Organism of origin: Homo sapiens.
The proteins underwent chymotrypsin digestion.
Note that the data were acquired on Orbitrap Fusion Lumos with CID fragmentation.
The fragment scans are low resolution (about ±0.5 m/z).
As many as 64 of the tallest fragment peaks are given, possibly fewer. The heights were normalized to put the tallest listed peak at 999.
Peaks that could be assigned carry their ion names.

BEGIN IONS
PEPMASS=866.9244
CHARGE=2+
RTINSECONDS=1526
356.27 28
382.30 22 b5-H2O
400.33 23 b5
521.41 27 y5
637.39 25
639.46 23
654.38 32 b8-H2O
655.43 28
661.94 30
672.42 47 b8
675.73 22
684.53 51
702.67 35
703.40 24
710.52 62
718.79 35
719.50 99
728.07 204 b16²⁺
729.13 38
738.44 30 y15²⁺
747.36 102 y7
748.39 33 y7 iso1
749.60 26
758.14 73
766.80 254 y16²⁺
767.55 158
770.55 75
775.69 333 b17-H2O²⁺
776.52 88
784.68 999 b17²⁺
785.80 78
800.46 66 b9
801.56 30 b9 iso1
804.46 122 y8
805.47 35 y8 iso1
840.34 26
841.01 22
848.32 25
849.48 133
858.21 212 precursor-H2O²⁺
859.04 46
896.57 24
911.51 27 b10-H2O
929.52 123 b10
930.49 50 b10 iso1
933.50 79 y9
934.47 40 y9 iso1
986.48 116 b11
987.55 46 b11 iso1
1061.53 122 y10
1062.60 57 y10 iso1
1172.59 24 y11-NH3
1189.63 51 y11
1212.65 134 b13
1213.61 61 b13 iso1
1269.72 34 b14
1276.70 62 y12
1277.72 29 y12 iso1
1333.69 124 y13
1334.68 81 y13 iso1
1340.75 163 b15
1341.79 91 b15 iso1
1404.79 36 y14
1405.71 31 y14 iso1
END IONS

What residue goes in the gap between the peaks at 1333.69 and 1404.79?
The step is 71.10; alanine (A) has residue mass 71.04 and matches it.

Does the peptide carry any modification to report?
None.

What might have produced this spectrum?
SIGAAGSQKEGPEGANLF
Posterior probability: 0.99

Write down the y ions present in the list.
y5, y7, y8, y9, y10, y11, y12, y13, y14, y15 and y16.